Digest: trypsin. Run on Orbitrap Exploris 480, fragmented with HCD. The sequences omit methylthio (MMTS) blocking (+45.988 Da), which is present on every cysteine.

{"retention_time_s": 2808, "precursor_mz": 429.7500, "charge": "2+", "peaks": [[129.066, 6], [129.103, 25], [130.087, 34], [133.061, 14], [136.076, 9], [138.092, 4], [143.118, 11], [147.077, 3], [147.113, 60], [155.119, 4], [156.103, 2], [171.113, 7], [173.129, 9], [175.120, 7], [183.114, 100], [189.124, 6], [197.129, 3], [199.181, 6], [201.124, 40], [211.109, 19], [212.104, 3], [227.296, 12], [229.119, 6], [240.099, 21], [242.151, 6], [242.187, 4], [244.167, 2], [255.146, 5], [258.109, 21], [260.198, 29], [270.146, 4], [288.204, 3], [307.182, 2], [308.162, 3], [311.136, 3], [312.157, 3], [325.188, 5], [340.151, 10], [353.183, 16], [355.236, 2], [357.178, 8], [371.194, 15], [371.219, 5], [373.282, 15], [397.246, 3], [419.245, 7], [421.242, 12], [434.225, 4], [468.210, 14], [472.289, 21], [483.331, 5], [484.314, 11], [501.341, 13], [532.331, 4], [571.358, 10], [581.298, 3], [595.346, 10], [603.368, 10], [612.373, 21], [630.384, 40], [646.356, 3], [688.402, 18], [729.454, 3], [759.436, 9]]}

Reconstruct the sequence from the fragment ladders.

The neutral mass calculated from the precursor m/z 429.7500 and charge 2+ is 857.485 Da.

y ladder, read from the C-terminal end, beginning with water plus a proton (19.018):
y1 147.113: +128.095 = K
y2 260.198: +113.085 = L/I
y3 373.282: +113.084 = L/I
y4 501.341: +128.059 = Q
y5 630.384: +129.043 = E
y6 729.454: +99.070 = V
From: last y ion; to: whole peptide (MH+); difference: 129.04 = E

Peptide: EVEQLLK | calculated mass: 857.486 Da. The masses do not tell L from I, so that choice is not read from the ladders.

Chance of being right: 99%
What each peak is: 129.10 y1-H2O; 130.09 y1-NH3; 147.11 y1; 201.12 a2; 211.11 b2-H2O; 229.12 b2; 240.10 int. EQ-H2O; 242.15 int. QL; 242.19 y2-H2O; 258.11 int. EQ; 260.20 y2; 307.18 y5-NH3(2+); 340.15 b3-H2O; 353.18 int. EQL-H2O; 355.24 int. QLL; 357.18 int. VEQ; 371.19 int. EQL; 373.28 y3; 421.24 precursor-NH3(2+); 468.21 b4-H2O; 483.33 y4-H2O; 484.31 y4-NH3; 501.34 y4; 581.30 b5-H2O; 612.37 y5-H2O; 630.38 y5; 729.45 y6